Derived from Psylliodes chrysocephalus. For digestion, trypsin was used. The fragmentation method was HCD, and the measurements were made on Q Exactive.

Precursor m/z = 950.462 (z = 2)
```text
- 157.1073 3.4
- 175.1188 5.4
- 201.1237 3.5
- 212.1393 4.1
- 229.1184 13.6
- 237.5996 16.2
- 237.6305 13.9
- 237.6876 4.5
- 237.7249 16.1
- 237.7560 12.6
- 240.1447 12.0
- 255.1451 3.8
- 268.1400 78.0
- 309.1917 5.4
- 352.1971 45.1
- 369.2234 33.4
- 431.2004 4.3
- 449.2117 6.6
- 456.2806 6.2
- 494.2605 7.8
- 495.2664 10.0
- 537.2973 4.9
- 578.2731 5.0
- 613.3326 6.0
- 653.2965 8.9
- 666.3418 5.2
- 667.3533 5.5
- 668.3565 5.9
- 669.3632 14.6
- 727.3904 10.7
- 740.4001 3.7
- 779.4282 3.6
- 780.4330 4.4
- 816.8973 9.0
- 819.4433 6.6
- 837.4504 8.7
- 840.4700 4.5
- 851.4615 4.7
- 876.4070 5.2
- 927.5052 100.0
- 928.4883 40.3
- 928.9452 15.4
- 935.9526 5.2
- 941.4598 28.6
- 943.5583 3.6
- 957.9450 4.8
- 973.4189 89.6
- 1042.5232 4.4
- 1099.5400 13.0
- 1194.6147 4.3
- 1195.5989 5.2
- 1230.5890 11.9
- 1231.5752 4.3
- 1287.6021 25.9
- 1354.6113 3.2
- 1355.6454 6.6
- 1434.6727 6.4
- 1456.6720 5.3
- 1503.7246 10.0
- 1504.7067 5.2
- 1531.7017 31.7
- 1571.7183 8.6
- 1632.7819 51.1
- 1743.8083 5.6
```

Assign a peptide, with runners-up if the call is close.
[Gln->pyro-Glu]-QRPTFGMGDSLGGPFPPR [99%]

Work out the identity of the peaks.
927.5052 y9, 973.4189 b9, 268.1400 b2, 1632.7819 y16, 352.1971 y3-NH3, 369.2234 y3, 1531.7017 b15, 941.4598 p-H2O(2+), 1099.5400 y11, 240.1447 a2, 1230.5890 y12, 727.3904 y7, 816.8973 y16(2+), 653.2965 b6-NH3, 449.2117 b4-NH3, 1434.6727 y14, 175.1188 y1, 578.2731 b11-H2O(2+), 840.4700 y8, 1042.5232 y10, 255.1451 y2-NH3, 201.1237 int(SL), 157.1073 y1-H2O

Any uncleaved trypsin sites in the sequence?
The peptide contains none.